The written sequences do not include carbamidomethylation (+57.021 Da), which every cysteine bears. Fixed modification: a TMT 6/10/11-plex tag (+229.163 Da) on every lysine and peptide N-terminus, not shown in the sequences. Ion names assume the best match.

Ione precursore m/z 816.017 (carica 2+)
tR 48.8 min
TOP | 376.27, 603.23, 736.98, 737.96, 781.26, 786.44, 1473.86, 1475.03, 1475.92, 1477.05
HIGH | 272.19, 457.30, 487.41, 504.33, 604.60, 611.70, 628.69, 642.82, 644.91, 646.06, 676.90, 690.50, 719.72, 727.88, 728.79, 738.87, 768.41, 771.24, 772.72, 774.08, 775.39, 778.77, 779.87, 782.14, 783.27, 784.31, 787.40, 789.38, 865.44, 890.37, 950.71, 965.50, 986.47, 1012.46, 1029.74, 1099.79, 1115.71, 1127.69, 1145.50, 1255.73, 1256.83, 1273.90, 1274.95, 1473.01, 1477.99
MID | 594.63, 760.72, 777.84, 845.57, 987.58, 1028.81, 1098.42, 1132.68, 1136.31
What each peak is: 376.27 [y1 +K], 504.33 [y2 +Q], 789.38 [y5 +SVV], 1132.68 [y8 +ELT], 644.91 [y9^2+ +R], 1127.69 [b8], 1255.73 [b9 +Q], 1115.71 [y8-NH3], 1256.83 [b9 isotope]
Peptide call: IRELTSVVQK
Estimated probability: 99%
Modifications: only the fixed ones; Calculated monoisotopic mass: 1630.0183 Da; Explained intensity: 15%; Bonds covered: 5 of 9; Protein match: 40S ribosomal protein S3 (PCAL00307_LOCUS21787, A0A7S4EDU1); Observed mass: 1630.019 Da

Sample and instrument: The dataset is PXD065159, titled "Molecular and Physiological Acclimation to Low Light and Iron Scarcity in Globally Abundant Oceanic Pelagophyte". The sample was obtained from Pelagomonas calceolata. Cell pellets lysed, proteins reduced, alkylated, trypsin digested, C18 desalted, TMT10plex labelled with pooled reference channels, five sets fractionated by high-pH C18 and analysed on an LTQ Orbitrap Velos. The proteins were cleaved with trypsin. Fragmentation by CID; spectra measured on LTQ Orbitrap Velos. MS2 resolution: low (0.5 m/z tolerance).